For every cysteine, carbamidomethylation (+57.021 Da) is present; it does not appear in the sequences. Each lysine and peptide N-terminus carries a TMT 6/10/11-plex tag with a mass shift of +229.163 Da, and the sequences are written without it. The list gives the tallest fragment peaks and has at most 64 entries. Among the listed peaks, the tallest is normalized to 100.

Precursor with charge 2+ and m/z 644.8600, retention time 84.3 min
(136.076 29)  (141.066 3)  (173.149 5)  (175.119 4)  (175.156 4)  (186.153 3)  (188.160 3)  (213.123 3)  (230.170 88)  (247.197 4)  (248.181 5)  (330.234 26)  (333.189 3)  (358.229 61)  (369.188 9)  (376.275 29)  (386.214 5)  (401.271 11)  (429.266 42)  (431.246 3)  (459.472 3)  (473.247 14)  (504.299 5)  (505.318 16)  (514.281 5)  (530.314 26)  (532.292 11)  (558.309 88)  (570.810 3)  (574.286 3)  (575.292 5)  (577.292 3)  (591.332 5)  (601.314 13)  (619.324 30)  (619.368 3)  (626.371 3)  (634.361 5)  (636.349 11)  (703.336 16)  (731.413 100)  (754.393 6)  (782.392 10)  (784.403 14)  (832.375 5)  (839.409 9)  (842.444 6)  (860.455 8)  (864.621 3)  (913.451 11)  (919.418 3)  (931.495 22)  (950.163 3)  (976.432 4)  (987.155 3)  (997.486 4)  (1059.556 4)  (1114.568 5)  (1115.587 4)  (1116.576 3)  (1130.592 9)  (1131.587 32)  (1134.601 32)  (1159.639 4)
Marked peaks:
376.275,y1
505.318,y2
634.361,y3
731.413,y4
860.455,y5
931.495,y6
358.229,b1
429.266,b2
558.309,b3
784.403,b5
913.451,b6
842.444,y5-H2O
330.234,a1
401.271,a2
530.314,a3
636.349,parent-NH3^2
230.170,intact tag
Match: QAEPEEK - 99%
Mods: only the fixed ones; Formula: C50[13C]8H95N11[15N]2O19; Error: -1.7 ppm; Cleavages seen: 6 of 6; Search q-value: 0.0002; Source protein: SR-related and CTD-associated factor 8 (SCAF8, Q9UPN6); Position in protein: 763-769; Protein's organism: Homo sapiens; Residues whose order the peaks leave open: none

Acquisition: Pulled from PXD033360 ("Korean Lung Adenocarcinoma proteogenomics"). Biological source: Homo sapiens. Recorded for this sample: material: lung tissue; clinical group: never-smoker lung adenocarcinoma without EGFR or ALK alteration; extract: tryptic peptides, high-pH reversed-phase fraction, global proteome; fraction: 10. The enzyme used for digestion was trypsin. Instrument used: Q Exactive. Fragmentation used: HCD.